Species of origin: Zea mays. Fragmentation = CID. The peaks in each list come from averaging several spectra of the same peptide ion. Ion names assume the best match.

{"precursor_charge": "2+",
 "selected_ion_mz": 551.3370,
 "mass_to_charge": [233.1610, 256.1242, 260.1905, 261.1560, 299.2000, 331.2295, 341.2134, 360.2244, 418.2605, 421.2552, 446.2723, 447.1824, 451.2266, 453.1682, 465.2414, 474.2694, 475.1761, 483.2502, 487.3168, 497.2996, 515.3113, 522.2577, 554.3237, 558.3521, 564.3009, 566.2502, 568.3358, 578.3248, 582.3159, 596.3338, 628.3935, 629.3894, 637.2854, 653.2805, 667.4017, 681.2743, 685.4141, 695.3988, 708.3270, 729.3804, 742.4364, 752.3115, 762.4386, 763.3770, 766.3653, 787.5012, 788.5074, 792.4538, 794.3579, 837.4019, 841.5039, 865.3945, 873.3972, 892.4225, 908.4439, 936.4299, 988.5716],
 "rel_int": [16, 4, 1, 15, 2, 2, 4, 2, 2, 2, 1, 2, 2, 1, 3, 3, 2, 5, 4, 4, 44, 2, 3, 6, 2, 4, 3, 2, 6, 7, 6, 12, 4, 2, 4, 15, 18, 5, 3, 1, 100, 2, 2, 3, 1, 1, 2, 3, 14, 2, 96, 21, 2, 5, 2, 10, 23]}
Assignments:
y2 260.19
y3 331.23
y4 418.26
y5 515.31
y6 628.39
y7 685.41
y8 742.44
y9 841.50
y9++ 421.26
y10 988.57
b2 261.16
b3 360.22
b5 474.27
y5-H2O 497.30
y7-H2O 667.40
a2 233.16
a5 446.27
PSA internal 256.12
Best hit: IFVGGLPSALK
Assignment confidence: 99%
Monoisotopic mass: 1100.6594 Da
Matched intensity: 67%
Order not fixed by the main ion series: L10-K11